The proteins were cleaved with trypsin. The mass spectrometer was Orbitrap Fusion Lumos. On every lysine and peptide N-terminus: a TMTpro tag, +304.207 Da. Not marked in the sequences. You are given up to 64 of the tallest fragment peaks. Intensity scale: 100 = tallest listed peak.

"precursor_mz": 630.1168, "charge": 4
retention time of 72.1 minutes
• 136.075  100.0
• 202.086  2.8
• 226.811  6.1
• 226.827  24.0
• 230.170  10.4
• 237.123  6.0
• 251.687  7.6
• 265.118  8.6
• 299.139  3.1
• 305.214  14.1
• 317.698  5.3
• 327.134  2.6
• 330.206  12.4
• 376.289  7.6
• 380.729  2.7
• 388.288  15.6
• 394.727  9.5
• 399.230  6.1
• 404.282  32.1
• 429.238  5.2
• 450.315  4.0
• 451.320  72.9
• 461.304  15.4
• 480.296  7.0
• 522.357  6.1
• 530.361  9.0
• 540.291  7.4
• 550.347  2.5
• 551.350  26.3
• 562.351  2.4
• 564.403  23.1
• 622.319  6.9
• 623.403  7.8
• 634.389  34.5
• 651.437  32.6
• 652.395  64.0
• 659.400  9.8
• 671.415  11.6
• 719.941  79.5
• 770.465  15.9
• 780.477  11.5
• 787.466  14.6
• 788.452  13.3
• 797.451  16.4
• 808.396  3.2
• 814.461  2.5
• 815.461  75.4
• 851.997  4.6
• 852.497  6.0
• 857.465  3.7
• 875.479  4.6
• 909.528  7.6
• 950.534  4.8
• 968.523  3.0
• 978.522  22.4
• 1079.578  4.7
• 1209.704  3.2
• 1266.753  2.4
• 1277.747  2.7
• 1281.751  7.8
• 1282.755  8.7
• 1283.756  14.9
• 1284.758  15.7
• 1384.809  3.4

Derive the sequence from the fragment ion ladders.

In neutral form, the 4+ precursor at m/z 630.1168 has a mass of 2516.438 Da.

The y series goes from the C-terminus, and its starting value is water plus a proton (19.018):
y1 451.320: +432.302 = K(+304.21)
y2 564.403: +113.083 = L/I
y3 651.437: +87.034 = S
y4 780.477: +129.040 = E
y5 909.528: +129.051 = E
End of the y ladder to MH+: 1607.92 = an unresolved gap

With a proton (1.007) as the starting point, the b ladder from the N-terminus reads:
b1 404.282: +403.275 = V with the terminal +304.21
b2 551.350: +147.068 = F
b3 652.395: +101.045 = T
b4 815.461: +163.066 = Y
b5 978.522: +163.061 = Y
b6 1079.578: +101.056 = T

Across the two ladders, b 1079.578 to the complement of y 909.528: 529.35 = possibly K(+304.21) + P (order not shown)

Reading, N- to C-terminus: VFTYYT<gap 529.35>EESLK (unresolved stretches are given as masses). Any L could be I.

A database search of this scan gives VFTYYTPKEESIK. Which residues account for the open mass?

- PK[TMTpro]: calculated 529.355, observed 529.35
Calculated mass 2516.435 Da; observed 2516.438 Da.

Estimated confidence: firm
Matched peaks: 136.075 imm. Y, 719.941 y7^2, 815.461 b4, 451.320 y1, 652.395 b3, 634.389 b3-H2O, 651.437 y3, 404.282 b1, 551.350 b2, 564.403 y2, 978.522 b5, 797.451 b4-H2O, 770.465 y8^2, 787.466 a4, 305.214 whole tag, 671.415 y6^2, 780.477 y4, 659.400 int(PKE), 530.361 int(PK), 265.118 int(TY), 376.289 a1, 909.528 y5, 480.296 y7^3, 852.497 y9^2 13C, 237.123 int(TY-CO), 950.534 a5, 1079.578 b6, 875.479 int(PKEES), 851.997 y9^2, 299.139 int(YY-CO), 968.523 b11-H2O^2, 327.134 int(YY), 562.351 int(KE)